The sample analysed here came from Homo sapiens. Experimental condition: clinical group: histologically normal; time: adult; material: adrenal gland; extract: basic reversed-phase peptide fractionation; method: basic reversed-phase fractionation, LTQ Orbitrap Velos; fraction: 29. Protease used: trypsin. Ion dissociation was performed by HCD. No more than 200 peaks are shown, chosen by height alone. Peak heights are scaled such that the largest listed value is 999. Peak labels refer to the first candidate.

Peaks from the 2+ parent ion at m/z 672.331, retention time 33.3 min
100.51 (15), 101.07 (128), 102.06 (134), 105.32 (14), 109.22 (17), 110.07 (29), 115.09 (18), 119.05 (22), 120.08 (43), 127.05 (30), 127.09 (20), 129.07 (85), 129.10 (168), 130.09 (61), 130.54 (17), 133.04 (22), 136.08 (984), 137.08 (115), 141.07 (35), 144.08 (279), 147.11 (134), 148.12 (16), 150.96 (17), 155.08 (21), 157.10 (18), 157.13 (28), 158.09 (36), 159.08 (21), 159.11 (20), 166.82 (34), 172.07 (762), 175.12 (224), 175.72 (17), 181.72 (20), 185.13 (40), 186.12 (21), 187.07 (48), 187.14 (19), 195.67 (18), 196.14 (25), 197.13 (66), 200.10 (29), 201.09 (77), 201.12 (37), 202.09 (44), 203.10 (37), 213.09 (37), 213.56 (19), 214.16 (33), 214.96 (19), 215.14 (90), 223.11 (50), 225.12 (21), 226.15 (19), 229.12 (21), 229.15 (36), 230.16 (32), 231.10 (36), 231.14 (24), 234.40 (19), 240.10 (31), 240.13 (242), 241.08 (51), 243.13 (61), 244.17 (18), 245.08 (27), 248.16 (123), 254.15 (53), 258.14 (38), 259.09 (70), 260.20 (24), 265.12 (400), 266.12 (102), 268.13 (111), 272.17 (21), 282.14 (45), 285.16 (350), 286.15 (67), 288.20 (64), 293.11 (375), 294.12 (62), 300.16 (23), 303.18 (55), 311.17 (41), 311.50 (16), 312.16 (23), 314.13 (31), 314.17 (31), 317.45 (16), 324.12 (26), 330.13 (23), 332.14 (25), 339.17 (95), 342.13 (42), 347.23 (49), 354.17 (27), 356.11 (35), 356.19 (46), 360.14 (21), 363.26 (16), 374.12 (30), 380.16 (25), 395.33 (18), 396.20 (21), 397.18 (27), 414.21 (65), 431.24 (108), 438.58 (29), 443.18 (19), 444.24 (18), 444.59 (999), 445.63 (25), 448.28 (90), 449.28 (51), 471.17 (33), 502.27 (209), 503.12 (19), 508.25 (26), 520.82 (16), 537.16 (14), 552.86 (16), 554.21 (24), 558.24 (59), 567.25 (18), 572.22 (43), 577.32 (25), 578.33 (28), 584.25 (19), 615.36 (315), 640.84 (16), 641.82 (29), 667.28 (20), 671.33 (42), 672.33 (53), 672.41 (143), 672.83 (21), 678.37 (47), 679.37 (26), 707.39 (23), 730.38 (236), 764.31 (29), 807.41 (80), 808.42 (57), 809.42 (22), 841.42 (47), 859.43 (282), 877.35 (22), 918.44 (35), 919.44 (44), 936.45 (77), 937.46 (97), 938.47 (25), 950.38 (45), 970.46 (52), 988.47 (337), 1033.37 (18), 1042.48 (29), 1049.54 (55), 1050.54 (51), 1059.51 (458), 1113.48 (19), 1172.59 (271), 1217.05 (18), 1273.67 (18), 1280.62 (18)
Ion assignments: y1 at 175.12 | y2 at 303.18 | y3 at 431.24 | y4 at 502.27 | y5 at 615.36 | y6 at 730.38 | y7 at 859.43 | y8 at 988.47 | y9 at 1059.51 | y10 at 1172.59 | b1 at 172.07 | b2 at 285.16 | b3 at 356.19 | y1-NH3 at 158.09 | y2-NH3 at 286.15 | y3-NH3 at 414.21 | y7-H2O at 841.42 | y8-H2O at 970.46 | y9-NH3 at 1042.48 | b2-NH3 at 268.13 | b3-NH3 at 339.17 | a1 at 144.08 | parent++ at 672.33 | int. LA-CO at 157.13 | int. LA at 185.13 | int. AQ at 200.10 | int. AE at 201.09 | int. DL-CO at 201.12 | int. DL at 229.12 | int. EE-CO at 231.10 | int. EE-H2O at 241.08 | int. ED at 245.08 | int. EE at 259.09 | int. DLA at 300.16 | int. LAE at 314.17 | int. AEE at 330.13 | int. EED-H2O at 356.11 | int. EED at 374.12 | immonium Q at 101.07 | immonium E at 102.06 | parent++ isotope at 672.83
Peptide call: [Carbamyl]-QLAEEDLAQQR, 0.99
Mods: carbamylation on the N-terminus; Share of listed intensity explained: 42%; Bond coverage: 10 of 10; Observed mass: 1342.647 Da; Order taken from the database: none